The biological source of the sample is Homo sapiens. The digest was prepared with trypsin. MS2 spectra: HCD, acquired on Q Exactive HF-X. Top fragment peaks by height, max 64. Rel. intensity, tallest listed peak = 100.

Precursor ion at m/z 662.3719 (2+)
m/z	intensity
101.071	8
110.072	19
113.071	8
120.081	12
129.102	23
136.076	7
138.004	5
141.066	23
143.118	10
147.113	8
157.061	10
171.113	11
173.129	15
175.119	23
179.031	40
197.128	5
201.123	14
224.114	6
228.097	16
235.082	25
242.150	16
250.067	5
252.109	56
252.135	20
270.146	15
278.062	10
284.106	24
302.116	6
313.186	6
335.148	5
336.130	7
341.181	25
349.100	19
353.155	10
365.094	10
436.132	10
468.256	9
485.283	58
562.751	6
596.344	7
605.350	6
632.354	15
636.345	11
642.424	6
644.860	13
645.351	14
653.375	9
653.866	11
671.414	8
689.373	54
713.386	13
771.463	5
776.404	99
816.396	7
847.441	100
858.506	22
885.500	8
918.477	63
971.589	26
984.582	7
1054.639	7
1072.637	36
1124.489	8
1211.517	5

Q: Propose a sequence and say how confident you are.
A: NHTLSELLQLR
Assignment confidence: 99%

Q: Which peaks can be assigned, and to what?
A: 175.119 is y1, 642.424 is y5, 771.463 is y6, 858.506 is y7, 971.589 is y8, 1072.637 is y9, 605.350 is y10++, 252.109 is b2, 353.155 is b3, 1054.639 is y9-H2O, 596.344 is y10-H2O++, 235.082 is b2-NH3, 335.148 is b3-H2O, 336.130 is b3-NH3, 224.114 is a2, 653.375 is prec-H2O++, 653.866 is prec-NH3++, 101.071 is immonium Q, 110.072 is immonium H